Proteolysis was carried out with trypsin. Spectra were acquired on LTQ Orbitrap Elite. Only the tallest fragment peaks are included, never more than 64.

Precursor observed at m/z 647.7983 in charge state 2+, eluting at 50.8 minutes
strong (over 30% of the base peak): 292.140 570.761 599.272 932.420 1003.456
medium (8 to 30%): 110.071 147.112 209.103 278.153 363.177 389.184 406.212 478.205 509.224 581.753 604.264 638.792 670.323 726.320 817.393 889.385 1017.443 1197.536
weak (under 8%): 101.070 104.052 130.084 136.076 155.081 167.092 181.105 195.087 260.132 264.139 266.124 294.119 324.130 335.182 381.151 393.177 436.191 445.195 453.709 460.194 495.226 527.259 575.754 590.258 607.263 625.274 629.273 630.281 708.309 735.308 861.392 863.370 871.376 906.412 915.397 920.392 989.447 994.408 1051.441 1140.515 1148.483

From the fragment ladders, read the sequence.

The precursor appears at m/z 647.7983 with charge 2+; its neutral mass is 1293.582 Da.

Here is the y series, read from the C-terminus and starting from water plus a proton (19.018):
y1 147.112: +128.094 = K
y2 278.153: +131.041 = M
y3 406.212: +128.059 = Q
y5 670.323: +264.111 = a gap, perhaps T + Y
y6 817.393: +147.070 = F
y7 932.420: +115.027 = D
y8 1003.456: +71.036 = A
y9 1140.515: +137.059 = H
y10 1197.536: +57.021 = G
Subtract the last y ion from the whole peptide (MH+): 97.05 = P

b-ion ladder, read starting at the N-terminus, from a single proton (1.007):
b2 155.081: +154.074 = a gap, perhaps G + P
b3 292.140: +137.059 = H
b4 363.177: +71.037 = A
b5 478.205: +115.028 = D
b6 625.274: +147.069 = F
b7 726.320: +101.046 = T
b8 889.385: +163.065 = Y
b9 1017.443: +128.058 = Q
b10 1148.483: +131.040 = M
Remainder from the last b ion to MH+ minus water: 128.10 = K

Assigned peptide PGHADFTYQMK, theoretical mass 1293.581 Da.

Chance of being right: 99%
What each peak is: Imm-Q = 101.07, Imm-M = 104.05, Imm-H = 110.07, y(1)-17 = 130.08, Imm-Y = 136.08, y(1) = 147.11, b(2) = 155.08, internal GH-28 = 167.09, internal GH = 195.09, internal HA = 209.10, internal GHA = 266.12, y(2) = 278.15, b(3) = 292.14, internal HAD = 324.13, a(4) = 335.18, b(4) = 363.18, internal GHAD = 381.15, y(3)-17 = 389.18, internal TYQ = 393.18, y(3) = 406.21, b(8)-18(2+) = 436.19, b(8)(2+) = 445.20, b(5)-18 = 460.19, b(5) = 478.21, b(9)(2+) = 509.22, y(9)(2+) = 570.76, y(10)(2+) = 599.27, b(6)-18 = 607.26, b(6) = 625.27, precursor-18(2+) = 638.79, y(5) = 670.32, b(7)-18 = 708.31, b(7) = 726.32, y(6) = 817.39, a(8) = 861.39, b(8)-18 = 871.38, b(8) = 889.39, y(7)-17 = 915.40, y(7) = 932.42, a(9) = 989.45, y(8) = 1003.46, b(9) = 1017.44, y(9) = 1140.52, b(10) = 1148.48, y(10) = 1197.54